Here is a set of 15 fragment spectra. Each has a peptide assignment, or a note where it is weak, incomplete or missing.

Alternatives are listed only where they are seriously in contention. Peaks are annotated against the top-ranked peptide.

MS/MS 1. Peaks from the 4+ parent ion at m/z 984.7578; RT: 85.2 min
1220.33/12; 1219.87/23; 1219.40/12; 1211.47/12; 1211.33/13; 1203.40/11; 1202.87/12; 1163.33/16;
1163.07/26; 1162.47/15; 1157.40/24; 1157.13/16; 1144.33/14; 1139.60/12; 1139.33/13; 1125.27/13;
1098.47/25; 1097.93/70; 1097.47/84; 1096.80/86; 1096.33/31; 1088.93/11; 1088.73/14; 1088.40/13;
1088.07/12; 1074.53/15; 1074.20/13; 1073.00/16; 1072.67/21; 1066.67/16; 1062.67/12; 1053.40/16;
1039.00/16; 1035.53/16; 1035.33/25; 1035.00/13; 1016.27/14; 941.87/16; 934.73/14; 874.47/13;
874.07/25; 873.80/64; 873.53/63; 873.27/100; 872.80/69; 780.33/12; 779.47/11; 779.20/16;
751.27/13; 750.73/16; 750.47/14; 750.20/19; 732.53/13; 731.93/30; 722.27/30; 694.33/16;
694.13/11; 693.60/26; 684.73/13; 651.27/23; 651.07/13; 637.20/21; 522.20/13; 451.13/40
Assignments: {"872.80": "b12(2+)", "451.13": "y1", "1096.33": "y7 or y16(2+)", "651.27": "y3", "779.20": "y4", "1144.33": "b7", "1035.00": "b15(2+) or y23(3+)", "1211.47": "y8"}
Best hit: (+304.21)-DQQSAFYEILNMPNLNEEQRN(+0.98)GFIQSLK(+304.21)
Certainty: outside chance
Alternative assignments: (+304.21)-DQQSAFYEILNMPNLNEEQRNGFIQ(+0.98)SLK(+304.21) (outside chance); (+304.21)-DQQSAFYEILN(+0.98)MPNLNEEQRNGFIQSLK(+304.21) (outside chance); (+304.21)-DQQSAFYEILNMPNLN(+0.98)EEQRNGFIQSLK(+304.21) (outside chance)

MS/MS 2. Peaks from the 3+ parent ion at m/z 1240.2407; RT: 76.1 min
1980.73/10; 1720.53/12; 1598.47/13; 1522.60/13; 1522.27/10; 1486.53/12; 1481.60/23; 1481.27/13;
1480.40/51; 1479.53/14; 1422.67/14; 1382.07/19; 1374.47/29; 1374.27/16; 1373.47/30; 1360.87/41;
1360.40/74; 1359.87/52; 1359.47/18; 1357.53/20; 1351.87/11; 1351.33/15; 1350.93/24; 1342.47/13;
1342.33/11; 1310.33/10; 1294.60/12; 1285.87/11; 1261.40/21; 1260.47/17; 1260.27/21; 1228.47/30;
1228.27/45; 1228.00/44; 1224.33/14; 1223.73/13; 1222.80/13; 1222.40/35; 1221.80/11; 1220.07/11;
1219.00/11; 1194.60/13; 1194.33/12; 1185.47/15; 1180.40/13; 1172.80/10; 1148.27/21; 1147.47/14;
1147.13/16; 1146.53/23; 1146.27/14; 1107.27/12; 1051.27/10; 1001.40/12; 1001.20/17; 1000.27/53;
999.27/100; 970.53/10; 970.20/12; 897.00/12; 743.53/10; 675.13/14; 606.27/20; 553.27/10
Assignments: {"999.27": "y8", "1360.40": "b19(2+)", "1000.27": "y8 isotope", "1222.40": "b7", "1146.53": "y9", "1357.53": "y11-NH3", "1351.33": "b8 or b19-H2O(2+)", "675.13": "y5", "1479.53": "b9", "1522.60": "b22(2+)", "897.00": "b12(2+)", "970.20": "b13(2+)", "1172.80": "b16(2+)", "1980.73": "y16-NH3"}
Best hit: (+304.21)-ADNNFNK(+114.03)EQQNAFYEILN(+0.98)M(+15.99)PNLNEEQR
Certainty: outside chance
Alternative assignments: (+304.21)-ADNNFNK(+114.03)EQQNAFYEILNM(+15.99)PNLNEEQR with an M+1 precursor (outside chance); (+304.21)-ADNNFNK(+114.03)EQQNAFYEILNM(+15.99)PN(+0.98)LNEEQR (outside chance); (+304.21)-ADNNFNK(+114.03)EQQNAFYEILNM(+15.99)PNLN(+0.98)EEQR (outside chance)

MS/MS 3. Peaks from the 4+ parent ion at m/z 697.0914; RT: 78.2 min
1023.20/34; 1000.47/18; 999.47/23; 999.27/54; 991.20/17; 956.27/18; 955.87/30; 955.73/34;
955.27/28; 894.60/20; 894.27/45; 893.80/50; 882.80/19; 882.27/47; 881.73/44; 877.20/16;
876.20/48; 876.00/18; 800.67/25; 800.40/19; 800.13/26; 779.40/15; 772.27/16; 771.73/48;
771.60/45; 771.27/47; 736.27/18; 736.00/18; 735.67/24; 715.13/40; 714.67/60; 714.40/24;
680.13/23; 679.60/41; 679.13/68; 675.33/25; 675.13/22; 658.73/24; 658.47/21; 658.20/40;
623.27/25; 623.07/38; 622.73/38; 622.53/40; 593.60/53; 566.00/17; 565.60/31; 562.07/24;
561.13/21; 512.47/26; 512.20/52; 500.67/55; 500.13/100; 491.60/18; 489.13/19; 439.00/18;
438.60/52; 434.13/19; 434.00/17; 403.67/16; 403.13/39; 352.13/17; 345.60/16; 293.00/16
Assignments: {"679.13": "y11(2+)", "999.27": "y8", "893.80": "b12(2+)", "771.73": "b10(2+)", "876.20": "b5", "882.27": "y14(2+)", "622.53": "y10(2+)", "955.73": "y15(2+)", "1023.20": "b6", "800.13": "y13(2+)", "675.33": "y5", "562.07": "b2", "735.67": "y12(2+)", "561.13": "y4", "434.13": "b1", "877.20": "b5 isotope"}
Best hit: (+304.21)-EQQN(+0.98)AFYEILNMPNLNEEQR
Certainty: favoured
Alternative assignments: (+304.21)-EQQ(+0.98)NAFYEILNMPNLNEEQR (outside chance); (+304.21)-EQ(+0.98)QNAFYEILNMPNLNEEQR (outside chance)
Protein match: Immunoglobulin G-binding protein A (spa, P38507); Location: 161-180

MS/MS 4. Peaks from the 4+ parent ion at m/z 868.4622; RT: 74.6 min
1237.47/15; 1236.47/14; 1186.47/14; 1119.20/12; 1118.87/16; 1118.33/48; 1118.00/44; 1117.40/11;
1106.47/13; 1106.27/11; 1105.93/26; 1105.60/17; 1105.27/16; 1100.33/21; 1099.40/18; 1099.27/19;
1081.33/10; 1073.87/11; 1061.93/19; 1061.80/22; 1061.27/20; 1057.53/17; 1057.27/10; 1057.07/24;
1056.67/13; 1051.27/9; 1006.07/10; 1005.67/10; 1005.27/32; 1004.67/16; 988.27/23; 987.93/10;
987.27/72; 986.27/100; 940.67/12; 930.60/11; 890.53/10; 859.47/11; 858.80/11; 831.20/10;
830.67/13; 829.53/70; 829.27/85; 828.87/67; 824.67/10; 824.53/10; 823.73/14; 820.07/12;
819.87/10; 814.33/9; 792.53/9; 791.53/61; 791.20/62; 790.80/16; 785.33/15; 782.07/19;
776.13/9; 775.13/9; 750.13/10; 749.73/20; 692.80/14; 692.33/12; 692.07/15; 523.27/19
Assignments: {"986.27": "y8", "829.27": "b15(3+)", "987.27": "y8 isotope", "791.53": "b14(3+)", "1118.33": "b13(2+)", "1005.27": "b11(2+)", "749.73": "b7(2+)", "1099.27": "y9", "1237.47": "b5-H2O or y20(2+)", "1236.47": "y10", "1186.47": "b14(2+)", "692.33": "b6(2+)", "858.80": "b9(2+)", "775.13": "y6"}
Best hit: (+304.21)-FNK(+304.21)EQQN(+0.98)AFYEILHLPNLTEEQR
Certainty: uncertain
Alternative assignments: (+304.21)-FN(+0.98)K(+304.21)EQQNAFYEILHLPNLTEEQR (outside chance); (+304.21)-FNK(+304.21)EQQ(+0.98)NAFYEILHLPNLTEEQR (outside chance); (+304.21)-FNK(+304.21)EQ(+0.98)QNAFYEILHLPNLTEEQR (outside chance)
Protein match: Immunoglobulin G-binding protein A (spa, P38507); Location: 274-296

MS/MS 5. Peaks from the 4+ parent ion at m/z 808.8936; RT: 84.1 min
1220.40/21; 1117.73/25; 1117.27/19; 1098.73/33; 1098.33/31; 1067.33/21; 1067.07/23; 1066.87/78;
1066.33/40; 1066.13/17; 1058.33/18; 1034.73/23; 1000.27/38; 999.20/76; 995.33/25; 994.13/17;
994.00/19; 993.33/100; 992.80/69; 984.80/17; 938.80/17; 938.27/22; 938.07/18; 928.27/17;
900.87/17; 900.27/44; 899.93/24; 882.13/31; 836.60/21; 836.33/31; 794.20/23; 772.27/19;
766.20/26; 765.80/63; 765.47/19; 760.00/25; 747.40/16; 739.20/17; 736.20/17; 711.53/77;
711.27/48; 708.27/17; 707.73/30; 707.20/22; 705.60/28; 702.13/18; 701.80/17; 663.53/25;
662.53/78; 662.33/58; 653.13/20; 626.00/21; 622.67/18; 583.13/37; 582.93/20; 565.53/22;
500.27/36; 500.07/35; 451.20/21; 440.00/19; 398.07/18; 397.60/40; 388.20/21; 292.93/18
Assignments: {"662.53": "b8(2+)", "999.20": "y8", "397.60": "b3(2+)", "1000.27": "y8 isotope", "500.27": "y8(2+)", "1098.73": "y18(2+)", "882.13": "y14(2+) or b11(2+)", "1117.73": "b15(2+)", "995.33": "b13(2+)", "1034.73": "y17(2+)", "1220.40": "y20(2+)", "938.80": "b12(2+)", "736.20": "y12(2+) or b9(2+)"}
Best hit: (+304.21)-FNK(+100.02)DQQSAFYEILNMPNLNEEQR
Certainty: outside chance

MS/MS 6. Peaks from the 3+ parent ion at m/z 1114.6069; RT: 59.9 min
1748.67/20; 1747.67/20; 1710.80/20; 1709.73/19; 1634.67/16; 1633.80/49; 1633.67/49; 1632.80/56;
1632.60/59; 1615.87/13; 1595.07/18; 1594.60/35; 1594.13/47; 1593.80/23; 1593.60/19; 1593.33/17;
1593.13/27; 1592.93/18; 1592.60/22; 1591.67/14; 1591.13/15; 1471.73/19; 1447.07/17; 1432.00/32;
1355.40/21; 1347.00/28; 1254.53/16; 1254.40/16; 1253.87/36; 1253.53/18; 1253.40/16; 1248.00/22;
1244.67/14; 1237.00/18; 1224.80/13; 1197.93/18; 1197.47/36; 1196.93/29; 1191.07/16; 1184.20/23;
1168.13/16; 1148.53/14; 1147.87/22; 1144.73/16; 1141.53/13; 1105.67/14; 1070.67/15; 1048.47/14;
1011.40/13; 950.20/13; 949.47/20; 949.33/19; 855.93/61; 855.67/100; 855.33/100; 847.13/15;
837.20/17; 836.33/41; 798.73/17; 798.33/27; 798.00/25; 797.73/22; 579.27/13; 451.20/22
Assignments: {"855.33": "b10(2+)", "1632.60": "y13", "836.33": "y5", "1253.87": "b18(2+)", "1197.47": "b17(2+)", "1347.00": "b20(2+)", "798.00": "b9(2+)", "451.20": "y1", "1248.00": "y18(2+)", "949.47": "y6", "1710.80": "b10 isotope", "1747.67": "y14", "1748.67": "y14 isotope", "1709.73": "b10", "837.20": "y5 isotope", "1148.53": "y16(2+)", "1244.67": "b18-H2O(2+)", "1048.47": "y7", "579.27": "y2", "1011.40": "b13(2+)"}
Best hit: (+304.21)-N(-17.03)GFIQSLK(+304.21)DDPSQSANVLGEAQK(+304.21)
Certainty: outside chance
Alternative assignments: (+304.21)-NGFIQ(-17.03)SLK(+304.21)DDPSQSANVLGEAQK(+304.21) (outside chance)

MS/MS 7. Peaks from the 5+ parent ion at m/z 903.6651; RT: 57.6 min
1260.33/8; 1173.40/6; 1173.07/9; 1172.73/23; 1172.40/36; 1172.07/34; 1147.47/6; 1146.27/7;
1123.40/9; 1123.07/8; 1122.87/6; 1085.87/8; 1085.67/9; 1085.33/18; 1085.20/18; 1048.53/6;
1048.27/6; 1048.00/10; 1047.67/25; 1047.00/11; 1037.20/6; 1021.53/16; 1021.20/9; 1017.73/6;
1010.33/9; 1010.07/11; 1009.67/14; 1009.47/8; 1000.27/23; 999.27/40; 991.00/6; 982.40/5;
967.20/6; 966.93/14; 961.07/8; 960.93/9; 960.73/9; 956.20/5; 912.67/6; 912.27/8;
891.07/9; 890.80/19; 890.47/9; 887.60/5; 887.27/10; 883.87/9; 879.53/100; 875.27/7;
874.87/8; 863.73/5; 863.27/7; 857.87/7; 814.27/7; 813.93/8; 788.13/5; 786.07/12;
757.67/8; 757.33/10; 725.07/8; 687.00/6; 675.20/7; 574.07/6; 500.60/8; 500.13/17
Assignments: {"999.27": "y16(2+) or y8", "1172.40": "b22(3+)", "1047.67": "b19(3+)", "1010.07": "b18(3+)", "1123.40": "b21(3+)", "1260.33": "y10", "813.93": "b9(2+)", "675.20": "y5"}
Best hit: (+304.21)-ADAQQN(+0.98)K(+304.21)FNK(+304.21)DQQSAFYEILNM(+15.99)PNLNEEQR with an M+1 precursor
Certainty: outside chance
Alternative assignments: (+304.21)-ADAQQNK(+304.21)FN(+0.98)K(+304.21)DQQSAFYEILNM(+15.99)PNLNEEQR with an M+1 precursor (outside chance); (+304.21)-ADAQQNK(+304.21)FNK(+304.21)DQQSAFYEILN(+0.98)M(+15.99)PNLNEEQR with an M+1 precursor (outside chance)

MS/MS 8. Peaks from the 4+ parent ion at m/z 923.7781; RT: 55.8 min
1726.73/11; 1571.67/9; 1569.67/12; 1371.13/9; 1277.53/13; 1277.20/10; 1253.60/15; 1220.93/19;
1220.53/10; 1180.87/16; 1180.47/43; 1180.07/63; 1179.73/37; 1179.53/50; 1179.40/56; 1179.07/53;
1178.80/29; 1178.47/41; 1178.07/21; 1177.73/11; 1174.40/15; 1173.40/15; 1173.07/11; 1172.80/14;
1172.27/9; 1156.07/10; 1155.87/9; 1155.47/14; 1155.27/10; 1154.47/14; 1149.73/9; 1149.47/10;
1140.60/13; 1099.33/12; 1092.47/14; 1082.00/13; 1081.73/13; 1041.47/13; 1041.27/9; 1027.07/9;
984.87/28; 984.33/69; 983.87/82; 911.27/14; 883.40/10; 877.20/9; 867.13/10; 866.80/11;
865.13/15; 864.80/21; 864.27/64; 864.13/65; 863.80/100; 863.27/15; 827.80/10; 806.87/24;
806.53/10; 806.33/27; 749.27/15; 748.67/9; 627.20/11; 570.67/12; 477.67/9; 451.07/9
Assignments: {"863.80": "b10(2+)", "983.87": "y13(2+)", "864.27": "b5", "806.33": "b9(2+)", "1154.47": "y5", "1041.47": "y14(2+)", "1099.33": "b15(2+)", "1726.73": "b10", "1155.27": "y5 isotope", "883.40": "y2", "477.67": "y3(2+)", "1371.13": "y17(2+)", "748.67": "b8(2+) or y8(2+)", "451.07": "y1"}
Best hit: (+304.21)-NGFIQSLK(+304.21)DDPSQSAN(+0.98)LLAEAK(+304.21)K(+304.21)
Certainty: uncertain
Alternative assignments: (+304.21)-NGFIQSLK(+304.21)DDPSQ(+0.98)SANLLAEAK(+304.21)K(+304.21) (outside chance); (+304.21)-N(+0.98)GFIQSLK(+304.21)DDPSQSANLLAEAK(+304.21)K(+304.21) (outside chance)

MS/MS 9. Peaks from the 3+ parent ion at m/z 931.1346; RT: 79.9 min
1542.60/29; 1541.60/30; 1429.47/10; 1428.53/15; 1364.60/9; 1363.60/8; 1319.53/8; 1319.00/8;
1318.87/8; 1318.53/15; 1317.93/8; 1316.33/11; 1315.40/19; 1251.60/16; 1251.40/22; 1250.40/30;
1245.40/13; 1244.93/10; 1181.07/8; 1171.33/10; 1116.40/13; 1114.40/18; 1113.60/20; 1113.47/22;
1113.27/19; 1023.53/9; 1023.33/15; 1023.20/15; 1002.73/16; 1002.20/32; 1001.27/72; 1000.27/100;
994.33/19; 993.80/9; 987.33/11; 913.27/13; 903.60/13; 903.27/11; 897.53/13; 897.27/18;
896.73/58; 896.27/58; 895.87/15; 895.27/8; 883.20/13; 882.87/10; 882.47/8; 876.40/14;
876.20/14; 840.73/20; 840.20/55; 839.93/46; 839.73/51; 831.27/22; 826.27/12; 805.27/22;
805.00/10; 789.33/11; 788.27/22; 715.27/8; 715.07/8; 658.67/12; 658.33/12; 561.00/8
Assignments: {"1000.27": "y8", "1001.27": "y8 isotope", "896.73": "b12(2+)", "840.20": "b11(2+)", "1250.40": "y10", "1541.60": "b10", "1542.60": "b10 isotope", "1251.40": "y10 isotope", "1113.47": "y9", "805.27": "b4", "1315.40": "b8", "994.33": "y16(2+)", "1023.33": "b6", "1428.53": "b9", "876.20": "b5", "1116.40": "b16(2+)", "1245.40": "b18(2+)", "1316.33": "b8 isotope", "903.27": "y7", "1429.47": "b9 isotope", "1363.60": "y11", "561.00": "y4", "715.27": "b9(2+)", "1181.07": "b17(2+)"}
Best hit: (+304.21)-EQQN(+0.98)AFYEILHLPNLN(+0.98)EEQR
Certainty: outside chance
Alternative assignments: (+304.21)-EQQN(+0.98)AFYEILHLPN(+0.98)LNEEQR (outside chance); (+304.21)-EQ(+0.98)QNAFYEILHLPNLN(+0.98)EEQR (outside chance); (+304.21)-EQQ(+0.98)NAFYEILHLPNLN(+0.98)EEQR (outside chance)

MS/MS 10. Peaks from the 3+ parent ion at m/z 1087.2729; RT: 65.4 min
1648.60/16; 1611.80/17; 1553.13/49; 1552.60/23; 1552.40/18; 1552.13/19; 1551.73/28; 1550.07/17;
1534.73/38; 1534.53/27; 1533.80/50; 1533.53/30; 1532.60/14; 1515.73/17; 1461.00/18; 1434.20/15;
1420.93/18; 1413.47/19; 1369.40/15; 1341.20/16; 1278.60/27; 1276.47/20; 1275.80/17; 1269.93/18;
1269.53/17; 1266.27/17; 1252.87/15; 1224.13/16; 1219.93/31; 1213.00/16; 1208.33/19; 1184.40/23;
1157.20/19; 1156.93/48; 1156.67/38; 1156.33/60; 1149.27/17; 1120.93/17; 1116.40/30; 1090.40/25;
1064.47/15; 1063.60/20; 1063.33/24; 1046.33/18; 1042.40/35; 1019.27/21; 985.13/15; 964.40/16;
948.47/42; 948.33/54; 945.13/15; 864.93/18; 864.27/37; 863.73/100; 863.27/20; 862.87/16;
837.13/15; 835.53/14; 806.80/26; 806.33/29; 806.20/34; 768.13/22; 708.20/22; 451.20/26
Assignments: {"863.73": "b10(2+)", "1156.33": "b16(2+)", "948.33": "y6", "1533.80": "y12", "864.27": "b5", "806.20": "b9(2+)", "451.20": "y1", "1063.33": "y7 or b14(2+)", "708.20": "a4", "1269.93": "b18(2+)", "1420.93": "y21(2+)", "1046.33": "b7-H2O or y7-NH3", "1611.80": "b9", "1213.00": "b17(2+)", "1648.60": "y13", "1369.40": "b20(2+)", "835.53": "y5"}
Best hit: (+304.21)-NGFIQSLK(+304.21)DDPSQSAN(+0.98)LLAEAK(+304.21)
Certainty: probable
Theoretical neutral mass: 3258.7918 Da; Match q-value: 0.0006; Protein match: Immunoglobulin G-binding protein A (spa, P38507); Residues the ladder does not order: G2-Q5, S6-D9, P11-N16, A19-E20

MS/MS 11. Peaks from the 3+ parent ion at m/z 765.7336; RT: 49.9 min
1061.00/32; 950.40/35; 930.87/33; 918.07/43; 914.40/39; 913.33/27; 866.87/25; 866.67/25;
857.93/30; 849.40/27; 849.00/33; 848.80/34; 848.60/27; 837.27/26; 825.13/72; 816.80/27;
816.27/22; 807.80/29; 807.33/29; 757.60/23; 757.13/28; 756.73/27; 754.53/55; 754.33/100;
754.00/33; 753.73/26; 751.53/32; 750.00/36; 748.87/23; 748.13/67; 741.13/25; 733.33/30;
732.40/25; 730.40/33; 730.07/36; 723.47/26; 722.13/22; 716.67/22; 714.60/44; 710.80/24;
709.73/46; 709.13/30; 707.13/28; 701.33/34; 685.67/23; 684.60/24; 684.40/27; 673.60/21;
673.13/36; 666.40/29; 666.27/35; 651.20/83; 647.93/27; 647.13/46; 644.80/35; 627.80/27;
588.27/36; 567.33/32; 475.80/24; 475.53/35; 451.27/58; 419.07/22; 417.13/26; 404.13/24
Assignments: {"825.13": "b12(2+)", "647.13": "y5", "730.07": "y12(2+)", "673.13": "y11(2+)", "588.27": "y9(2+)", "644.80": "y10(2+)", "950.40": "b6", "666.27": "b3", "567.33": "b2", "1061.00": "b16(2+)", "837.27": "b5", "723.47": "b4", "417.13": "y3", "404.13": "b1"}
Best hit: (+304.21)-VYVGNLGNNGNK(+114.03)TELER
Certainty: favoured

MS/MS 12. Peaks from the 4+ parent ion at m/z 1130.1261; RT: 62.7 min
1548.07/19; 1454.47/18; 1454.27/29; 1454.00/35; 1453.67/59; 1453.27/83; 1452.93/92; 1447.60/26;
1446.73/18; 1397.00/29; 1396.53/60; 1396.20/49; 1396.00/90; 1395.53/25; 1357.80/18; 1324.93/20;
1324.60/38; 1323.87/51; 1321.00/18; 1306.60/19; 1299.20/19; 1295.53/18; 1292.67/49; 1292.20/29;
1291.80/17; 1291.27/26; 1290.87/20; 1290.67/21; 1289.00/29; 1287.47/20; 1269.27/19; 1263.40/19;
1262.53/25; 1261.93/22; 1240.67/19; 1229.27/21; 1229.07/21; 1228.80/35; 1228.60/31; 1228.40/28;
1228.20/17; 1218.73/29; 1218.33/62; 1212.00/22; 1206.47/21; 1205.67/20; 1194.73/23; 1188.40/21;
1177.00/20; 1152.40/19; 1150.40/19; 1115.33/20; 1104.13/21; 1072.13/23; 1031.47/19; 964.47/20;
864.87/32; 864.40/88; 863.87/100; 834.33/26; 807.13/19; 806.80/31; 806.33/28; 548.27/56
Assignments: {"863.87": "b10(2+)", "1452.93": "y22(2+)", "1396.00": "y21(2+)", "864.40": "b5", "1218.33": "y26(3+)", "548.27": "y2", "1323.87": "b29(3+)", "1228.60": "b26(3+)", "806.80": "b9(2+)", "834.33": "y5", "1262.53": "b18(2+)", "1290.67": "b19(2+)", "1104.13": "y15(2+)", "1205.67": "b17(2+)"}
Best hit: (+304.21)-NGFIQSLK(+304.21)DDPSQSANVLGEAQK(+304.21)LNDSQAPK(+304.21) with an M+1 precursor
Certainty: probable
Theoretical neutral mass: 4515.4715 Da; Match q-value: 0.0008; Protein match: Immunoglobulin G-binding protein A (spa, P38507); Location: 62-92; Residues the ladder does not order: N1-Q5, S6-D9, P11-N16, E20-D26, S27-A29, P30-K31

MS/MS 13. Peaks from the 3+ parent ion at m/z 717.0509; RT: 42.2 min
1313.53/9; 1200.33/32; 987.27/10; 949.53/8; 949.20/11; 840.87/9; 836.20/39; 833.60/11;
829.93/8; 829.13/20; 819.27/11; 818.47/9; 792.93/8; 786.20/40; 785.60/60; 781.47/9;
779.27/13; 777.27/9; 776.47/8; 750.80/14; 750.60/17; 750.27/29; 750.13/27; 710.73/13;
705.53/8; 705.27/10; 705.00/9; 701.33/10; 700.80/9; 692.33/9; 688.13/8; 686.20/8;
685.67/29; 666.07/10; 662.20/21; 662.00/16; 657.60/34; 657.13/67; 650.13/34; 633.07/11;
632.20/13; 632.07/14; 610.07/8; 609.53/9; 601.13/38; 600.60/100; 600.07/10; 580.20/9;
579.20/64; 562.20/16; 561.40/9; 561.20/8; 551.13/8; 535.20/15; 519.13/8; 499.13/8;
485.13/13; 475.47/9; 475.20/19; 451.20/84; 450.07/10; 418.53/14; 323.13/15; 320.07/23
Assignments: {"600.60": "b9(2+)", "451.20": "y1", "657.13": "b10(2+)", "579.20": "y2", "785.60": "b13(2+)", "836.20": "y5", "650.13": "y3", "1200.33": "b9", "685.67": "b11(2+)", "750.13": "b12(2+) or y12-H2O(2+)", "829.13": "b5", "475.20": "y6(2+)", "562.20": "y2-NH3", "535.20": "b2", "418.53": "y5(2+)", "632.07": "b3", "485.13": "b7-H2O(2+)", "779.27": "y4", "819.27": "y5-NH3", "949.20": "y6", "987.27": "b7", "580.20": "y2 isotope", "1313.53": "b10", "840.87": "b14-H2O(2+)", "776.47": "b13-H2O(2+)", "561.20": "y2-H2O", "551.13": "b8(2+)"}
Best hit: (+304.21)-DDPS(-18.01)QSANVLGEAQK(+304.21)
Certainty: uncertain
Alternative assignments: (+304.21)-DDPSQS(-18.01)ANVLGEAQK(+304.21) (outside chance)

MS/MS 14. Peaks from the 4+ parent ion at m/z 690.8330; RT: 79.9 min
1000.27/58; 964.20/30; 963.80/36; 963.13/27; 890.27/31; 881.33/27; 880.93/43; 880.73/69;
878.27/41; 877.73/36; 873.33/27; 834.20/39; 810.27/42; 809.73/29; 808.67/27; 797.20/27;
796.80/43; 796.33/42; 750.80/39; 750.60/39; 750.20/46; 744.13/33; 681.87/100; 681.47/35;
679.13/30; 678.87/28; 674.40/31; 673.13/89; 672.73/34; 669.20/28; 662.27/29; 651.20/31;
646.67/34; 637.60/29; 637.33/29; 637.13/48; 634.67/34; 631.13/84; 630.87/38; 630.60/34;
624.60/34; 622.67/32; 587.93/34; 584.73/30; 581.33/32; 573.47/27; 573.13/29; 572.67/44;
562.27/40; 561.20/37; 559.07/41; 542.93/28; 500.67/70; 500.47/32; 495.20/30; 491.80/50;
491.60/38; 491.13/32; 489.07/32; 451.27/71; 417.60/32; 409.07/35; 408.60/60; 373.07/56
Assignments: {"631.13": "y10(2+)", "880.93": "b12(2+)", "750.60": "b10(2+)", "561.20": "y4", "963.80": "y15(2+)", "890.27": "y14(2+)", "637.33": "b8(2+)", "678.87": "y11-H2O(2+)", "808.67": "y13(2+)"}
Best hit: (+304.21)-DQQSAFYEILNM(+15.99)PNLN(+0.98)EEQR
Certainty: outside chance
Alternative assignments: (+304.21)-DQQSAFYEILNM(+15.99)PN(+0.98)LNEEQR (outside chance); (+304.21)-DQQSAFYEILNM(+15.99)PNLNEEQ(+0.98)R (outside chance)

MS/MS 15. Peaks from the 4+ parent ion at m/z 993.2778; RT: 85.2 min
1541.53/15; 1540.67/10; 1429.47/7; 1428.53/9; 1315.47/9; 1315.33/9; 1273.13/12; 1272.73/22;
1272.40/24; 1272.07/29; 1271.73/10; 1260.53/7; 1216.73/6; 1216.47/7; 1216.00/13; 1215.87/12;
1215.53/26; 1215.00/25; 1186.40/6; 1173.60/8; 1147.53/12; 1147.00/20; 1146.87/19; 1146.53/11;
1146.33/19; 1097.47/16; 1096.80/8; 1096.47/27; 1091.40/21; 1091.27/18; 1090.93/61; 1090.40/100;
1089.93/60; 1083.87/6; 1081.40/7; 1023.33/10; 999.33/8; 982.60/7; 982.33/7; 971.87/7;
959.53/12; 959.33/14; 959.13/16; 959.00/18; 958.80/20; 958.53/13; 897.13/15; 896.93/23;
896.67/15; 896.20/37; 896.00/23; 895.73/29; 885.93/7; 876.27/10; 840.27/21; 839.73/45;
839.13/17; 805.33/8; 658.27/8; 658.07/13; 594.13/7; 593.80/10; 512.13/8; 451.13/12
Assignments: {"1090.40": "y16(2+)", "839.73": "b11(2+)", "896.20": "b12(2+)", "1272.07": "y19(2+)", "1096.47": "y7", "1215.53": "y18(2+)", "1147.00": "y17(2+)", "959.00": "b21(3+)", "451.13": "y1", "1023.33": "b6", "876.27": "b5", "1428.53": "b9 or b21-H2O(2+)", "1315.47": "b8", "805.33": "b4", "1173.60": "b17(2+)", "658.27": "b8(2+)", "885.93": "y20(3+)", "1186.40": "b7"}
Best hit: (+304.21)-EQQN(+0.98)AFYEILHLPNLTEEQRN(+0.98)GFIQSLK(+304.21)
Certainty: uncertain
Alternative assignments: (+304.21)-EQQ(+0.98)NAFYEILHLPNLTEEQRN(+0.98)GFIQSLK(+304.21) (outside chance); (+304.21)-EQ(+0.98)QNAFYEILHLPNLTEEQRN(+0.98)GFIQSLK(+304.21) (outside chance)

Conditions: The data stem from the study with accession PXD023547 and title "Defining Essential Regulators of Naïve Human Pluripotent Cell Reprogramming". Organism: Homo sapiens. Sample conditions: material: pluripotent stem cell chromatin; extract: anti-PCGF3+5 chromatin immunoprecipitation (RIME). Cleaved with trypsin. Peptides were fragmented with CID and the spectra were recorded on Orbitrap Fusion Lumos. Low-resolution MS/MS; allow 0.5 m/z on fragment masses.